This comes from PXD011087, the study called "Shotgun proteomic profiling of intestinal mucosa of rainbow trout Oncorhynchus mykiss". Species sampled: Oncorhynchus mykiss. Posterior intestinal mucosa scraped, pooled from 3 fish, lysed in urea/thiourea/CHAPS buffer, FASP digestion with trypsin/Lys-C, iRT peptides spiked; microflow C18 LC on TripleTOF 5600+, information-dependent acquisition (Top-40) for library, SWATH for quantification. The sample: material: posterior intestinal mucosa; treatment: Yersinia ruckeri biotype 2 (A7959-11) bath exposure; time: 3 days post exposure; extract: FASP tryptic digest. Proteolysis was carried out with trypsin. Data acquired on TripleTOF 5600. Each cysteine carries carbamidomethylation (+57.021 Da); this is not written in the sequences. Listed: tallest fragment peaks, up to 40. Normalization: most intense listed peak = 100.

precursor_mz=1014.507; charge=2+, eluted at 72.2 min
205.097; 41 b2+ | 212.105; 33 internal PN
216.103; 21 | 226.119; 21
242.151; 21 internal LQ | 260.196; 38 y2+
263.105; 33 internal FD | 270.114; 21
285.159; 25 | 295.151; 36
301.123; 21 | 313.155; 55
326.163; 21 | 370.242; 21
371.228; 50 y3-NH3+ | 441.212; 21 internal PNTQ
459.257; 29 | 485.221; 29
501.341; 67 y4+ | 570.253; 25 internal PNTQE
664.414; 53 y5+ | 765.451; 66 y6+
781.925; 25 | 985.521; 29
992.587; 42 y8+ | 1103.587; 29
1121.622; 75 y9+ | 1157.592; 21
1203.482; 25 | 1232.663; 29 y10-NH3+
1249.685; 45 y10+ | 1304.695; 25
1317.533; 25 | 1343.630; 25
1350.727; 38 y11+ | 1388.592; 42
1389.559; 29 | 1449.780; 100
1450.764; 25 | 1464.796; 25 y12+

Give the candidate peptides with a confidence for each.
{"GFFDPNTQENLTYLQLK": "99%"}

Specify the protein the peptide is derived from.
Desmoplakin a (LOC110530427, A0A8C7LUI2), residues 2187 to 2203 (other genes whose proteins hold it: 12).

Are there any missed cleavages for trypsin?
None.